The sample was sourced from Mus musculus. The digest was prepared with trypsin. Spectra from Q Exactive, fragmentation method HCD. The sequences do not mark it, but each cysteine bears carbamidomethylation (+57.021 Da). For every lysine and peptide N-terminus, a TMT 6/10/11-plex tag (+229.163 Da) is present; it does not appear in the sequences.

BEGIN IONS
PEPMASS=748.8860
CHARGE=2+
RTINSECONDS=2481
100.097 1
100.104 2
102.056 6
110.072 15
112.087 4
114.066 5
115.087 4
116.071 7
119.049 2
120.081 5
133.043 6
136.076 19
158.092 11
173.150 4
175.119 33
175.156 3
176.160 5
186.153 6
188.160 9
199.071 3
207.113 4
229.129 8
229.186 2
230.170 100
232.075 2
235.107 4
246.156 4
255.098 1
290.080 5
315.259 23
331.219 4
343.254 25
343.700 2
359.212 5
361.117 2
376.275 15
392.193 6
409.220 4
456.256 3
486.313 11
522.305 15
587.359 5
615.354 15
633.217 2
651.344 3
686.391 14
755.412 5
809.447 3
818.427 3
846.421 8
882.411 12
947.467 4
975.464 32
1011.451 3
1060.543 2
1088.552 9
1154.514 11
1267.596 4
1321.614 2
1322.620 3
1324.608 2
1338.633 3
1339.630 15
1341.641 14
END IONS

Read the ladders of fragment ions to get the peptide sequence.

Precursor record: m/z 748.8860 | charge 2+ | neutral mass 1495.757 Da.

y series, reading in from the C-terminus, initial value water plus a proton (19.018):
y1 175.119: +156.101 = R
y2 246.156: +71.037 = A
y3 409.220: +163.064 = Y
y4 522.305: +113.085 = L/I
y5 651.344: +129.039 = E
y7 882.411: +231.067 = maybe A + C(+57.02); order not shown
y8 1011.451: +129.040 = E
y9 1154.514: +143.063 = E(+14.02)
Delta mass, final y ion to intact peptide (MH+): 342.25 = L/I with the terminal +229.16

b series, read from the N-terminus, starting from a proton (1.007):
b1 343.254: +342.247 = L/I with the terminal +229.16
b2 486.313: +143.059 = E(+14.02)
b3 615.354: +129.041 = E
b4 686.391: +71.037 = A
b5 846.421: +160.030 = C(+57.02)
b6 975.464: +129.043 = E
b7 1088.552: +113.088 = L/I
Subtract the last b ion from the whole peptide (MH+, less water): 390.20 = residues left unassigned

The matched peptide is IE(me)EACEIYAR, calculated mass 1495.754 Da. Telling L from I takes more than these masses.

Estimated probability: 90%
Annotation:
mz,ion
102.06,imm(E)
112.09,imm(R-NH3)
133.04,imm(C(cam))
136.08,imm(Y)
158.09,y1-NH3
175.12,y1
207.11,internal-YA-CO
229.13,y2-NH3
230.17,tag ion
232.08,internal-AC
235.11,internal-YA
246.16,y2
290.08,internal-CE
315.26,a1
343.25,b1
361.12,internal-EAC
392.19,y3-NH3
409.22,y3
486.31,b2
522.31,y4
587.36,a3
615.35,b3
651.34,y5
686.39,b4
818.43,a5
846.42,b5
882.41,y7
947.47,a6
975.46,b6
1011.45,y8
1088.55,b7
1154.51,y9